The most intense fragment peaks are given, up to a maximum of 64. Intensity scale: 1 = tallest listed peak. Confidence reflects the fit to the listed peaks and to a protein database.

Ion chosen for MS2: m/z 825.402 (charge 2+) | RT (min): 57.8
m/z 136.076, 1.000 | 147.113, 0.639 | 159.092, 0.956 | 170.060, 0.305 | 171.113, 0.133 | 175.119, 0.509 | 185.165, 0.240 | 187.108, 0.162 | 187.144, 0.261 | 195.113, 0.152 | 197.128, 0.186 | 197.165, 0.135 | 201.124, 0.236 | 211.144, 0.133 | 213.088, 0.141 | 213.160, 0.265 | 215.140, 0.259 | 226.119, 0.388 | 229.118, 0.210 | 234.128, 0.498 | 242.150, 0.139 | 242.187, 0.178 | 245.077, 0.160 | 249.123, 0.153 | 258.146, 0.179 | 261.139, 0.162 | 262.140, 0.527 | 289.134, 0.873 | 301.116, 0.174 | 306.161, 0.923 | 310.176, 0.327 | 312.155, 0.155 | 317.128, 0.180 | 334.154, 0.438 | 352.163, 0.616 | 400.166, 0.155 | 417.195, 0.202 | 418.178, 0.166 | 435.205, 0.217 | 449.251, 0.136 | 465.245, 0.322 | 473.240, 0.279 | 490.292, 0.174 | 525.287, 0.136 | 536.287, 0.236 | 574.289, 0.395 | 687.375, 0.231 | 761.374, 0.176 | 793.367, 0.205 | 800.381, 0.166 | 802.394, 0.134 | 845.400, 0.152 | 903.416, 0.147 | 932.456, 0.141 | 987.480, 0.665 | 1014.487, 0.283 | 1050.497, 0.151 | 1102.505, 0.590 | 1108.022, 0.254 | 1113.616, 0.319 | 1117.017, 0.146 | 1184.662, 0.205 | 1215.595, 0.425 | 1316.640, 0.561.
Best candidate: WFTLDGQDLTYYK (confidence 99%)
Elemental formula: C79H108N16O23
Monoisotopic mass: 1648.7773 Da
Matched intensity: 49%
Bond coverage: 10 of 12
Precursor neutral mass: 1648.789 Da
Order not shown by the fragments: W1-F2, G6-Q7
Marked peaks: 136.076 is Imm-Y | 159.092 is Imm-W | 306.161 is a2 | 987.480 is y8 | 147.113 is y1 | 1102.505 is y9 | 1316.640 is y11 | 334.154 is b2 | 1215.595 is y10 | 574.289 is y4 | 310.176 is y2 | 473.240 is y3 | 187.144 is internal TL-CO | 215.140 is internal TL | 201.124 is internal LD-CO | 687.375 is y5 | 435.205 is b3 | 229.118 is internal LD | 417.195 is b3-H2O | 197.128 is internal TL-H2O | 301.116 is internal DGQ | 249.123 is internal FT | 802.394 is y6

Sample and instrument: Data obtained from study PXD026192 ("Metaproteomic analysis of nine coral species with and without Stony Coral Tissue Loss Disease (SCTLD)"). Sample conditions: organism: Pseudodiploria clivosa; material: coral nubbin (tissue with skeleton). Peptides were produced with trypsin as the protease. Recorded on Orbitrap Fusion Lumos.